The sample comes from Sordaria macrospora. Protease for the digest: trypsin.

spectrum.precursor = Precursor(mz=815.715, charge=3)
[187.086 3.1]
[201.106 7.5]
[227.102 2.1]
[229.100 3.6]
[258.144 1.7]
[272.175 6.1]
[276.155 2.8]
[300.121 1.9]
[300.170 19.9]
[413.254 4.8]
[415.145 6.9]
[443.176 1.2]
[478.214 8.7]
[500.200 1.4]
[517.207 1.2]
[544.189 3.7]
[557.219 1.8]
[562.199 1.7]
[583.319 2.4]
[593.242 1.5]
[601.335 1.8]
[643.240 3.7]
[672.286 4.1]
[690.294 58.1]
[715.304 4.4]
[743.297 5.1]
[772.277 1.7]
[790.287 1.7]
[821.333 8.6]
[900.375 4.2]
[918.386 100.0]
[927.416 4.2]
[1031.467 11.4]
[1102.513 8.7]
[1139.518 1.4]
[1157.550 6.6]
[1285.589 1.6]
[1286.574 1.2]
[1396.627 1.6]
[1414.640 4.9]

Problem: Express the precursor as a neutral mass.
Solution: 2444.123 Da [(m/z − 1.00728) × 3].

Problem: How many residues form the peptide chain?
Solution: 22 residues in total.

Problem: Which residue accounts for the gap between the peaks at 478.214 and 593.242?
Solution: With a residue mass of 115.027, aspartate (D) matches the gap of 115.028.

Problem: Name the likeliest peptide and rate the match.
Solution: LWLSTPESEGGWALPMPDSDEK
Confidence: 99%

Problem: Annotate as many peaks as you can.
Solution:
mz,ion
918.386,y8
690.294,y6
300.170,b2
1031.467,y9
478.214,y4
1102.513,y10
821.333,y7
201.106,internal PM-CO
415.145,internal PDSD
1157.550,b11
272.175,a2
413.254,b3
900.375,y8-H2O
672.286,y6-H2O
643.240,internal PMPDSD
544.189,internal PDSDE
229.100,internal PM
187.086,y3-H2O++
276.155,y2
583.319,b5-H2O
227.102,internal PE
300.121,internal PDS
557.219,internal PESEGG
601.335,b5
258.144,y2-H2O
593.242,y5
500.200,internal PESEG
443.176,internal PESE

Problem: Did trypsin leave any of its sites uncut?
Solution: It has none.

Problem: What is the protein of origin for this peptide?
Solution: TauD/TfdA-like domain-containing protein (SMACR_02737, A0A8S9A6P8), residues 364 to 385.

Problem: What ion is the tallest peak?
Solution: m/z 918.386 is y8: the last 8 residues (PMPDSDEK), charge 1+.

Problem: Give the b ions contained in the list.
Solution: b2, b3, b5 and b11.